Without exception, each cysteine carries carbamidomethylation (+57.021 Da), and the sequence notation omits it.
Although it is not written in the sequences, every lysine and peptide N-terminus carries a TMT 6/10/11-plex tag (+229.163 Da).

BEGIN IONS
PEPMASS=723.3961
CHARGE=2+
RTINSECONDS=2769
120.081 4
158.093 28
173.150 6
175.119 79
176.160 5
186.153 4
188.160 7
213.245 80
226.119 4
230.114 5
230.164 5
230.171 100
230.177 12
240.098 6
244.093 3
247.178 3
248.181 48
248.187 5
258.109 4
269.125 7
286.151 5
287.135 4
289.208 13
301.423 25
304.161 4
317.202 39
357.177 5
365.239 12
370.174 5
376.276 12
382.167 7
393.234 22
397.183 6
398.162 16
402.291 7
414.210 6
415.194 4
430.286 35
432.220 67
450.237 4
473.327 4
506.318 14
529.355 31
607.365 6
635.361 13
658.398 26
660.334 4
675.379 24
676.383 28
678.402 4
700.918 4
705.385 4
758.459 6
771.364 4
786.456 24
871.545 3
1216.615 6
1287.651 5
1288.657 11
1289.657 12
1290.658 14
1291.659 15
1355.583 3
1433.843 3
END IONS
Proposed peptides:
  SLVEQLDQER, probability 0.99
PTMs: only the fixed ones
Theoretical neutral mass: 1444.7725 Da
Mass error: +3.6 ppm
Cleavages seen: 8 of 9
From protein: Leucine-rich repeat and coiled-coil domain-containing protein 1 (Lrrcc1, Q69ZB0)
Location: 419-428
Species: Mus musculus
Neutral mass: 1444.778 Da
Residues the ladder does not order: L6-D7
Ion assignments:
intact tag: 230.171
y1: 175.119
y3: 432.220
b1: 317.202
b2: 430.286
b3: 529.355
y1-NH3: 158.093
b4: 658.398
b5: 786.456
a1: 289.208
a2: 402.291
y3-H2O: 414.210
a5: 758.459
y2-H2O: 286.151
int VEQ: 357.177
y3-NH3: 415.194
y2: 304.161
y2-NH3: 287.135
y6-NH3: 771.364
y5: 660.334

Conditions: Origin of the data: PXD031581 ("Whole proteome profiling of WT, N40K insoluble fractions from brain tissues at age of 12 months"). organism=Mus musculus. Recorded for this sample: run type: fraction series; material: hippocampus; time: 12 months of age; extract: RIPA-insoluble fraction (8 M urea, 2% SDS); tmt mix: wild type and N40K transgenic; fraction: 35. Peptides were produced with trypsin as the protease. The peptide ions were fragmented by HCD; the mass spectrometer was Q Exactive HF.